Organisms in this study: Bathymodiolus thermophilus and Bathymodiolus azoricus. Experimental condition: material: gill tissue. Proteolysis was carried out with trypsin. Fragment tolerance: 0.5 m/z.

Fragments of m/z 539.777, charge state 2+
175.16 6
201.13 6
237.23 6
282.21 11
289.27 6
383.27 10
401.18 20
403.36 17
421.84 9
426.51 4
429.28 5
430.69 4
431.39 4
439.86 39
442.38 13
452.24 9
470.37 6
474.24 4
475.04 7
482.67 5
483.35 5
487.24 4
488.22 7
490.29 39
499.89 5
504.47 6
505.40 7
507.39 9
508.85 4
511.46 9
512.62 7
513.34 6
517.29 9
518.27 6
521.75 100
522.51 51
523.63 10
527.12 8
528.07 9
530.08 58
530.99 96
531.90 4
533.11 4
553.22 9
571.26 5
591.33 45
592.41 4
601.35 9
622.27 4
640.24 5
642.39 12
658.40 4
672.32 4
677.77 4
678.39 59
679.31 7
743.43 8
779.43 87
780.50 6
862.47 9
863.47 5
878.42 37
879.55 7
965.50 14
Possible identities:
- ISVTSTSNNR (very high, 99%)
Modified residues: none; Intensity explained: 54%; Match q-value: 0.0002; Neutral mass: 1077.539 Da
Peak labels:
- y1, 175.16
- b2, 201.13
- b3-H2O, 282.21
- y2, 289.27
- b4-H2O, 383.27
- b4, 401.18
- y3, 403.36
- y8++, 439.86
- b5-H2O, 470.37
- y9++, 483.35
- b5, 488.22
- y4, 490.29
- p-H2O++, 530.99
- b6-H2O, 571.26
- y5, 591.33
- y5 isotope, 592.41
- b7-H2O, 658.40
- y6, 678.39
- y6 isotope, 679.31
- y7, 779.43
- y7 isotope, 780.50
- y8, 878.42
- y8 isotope, 879.55
- y9, 965.50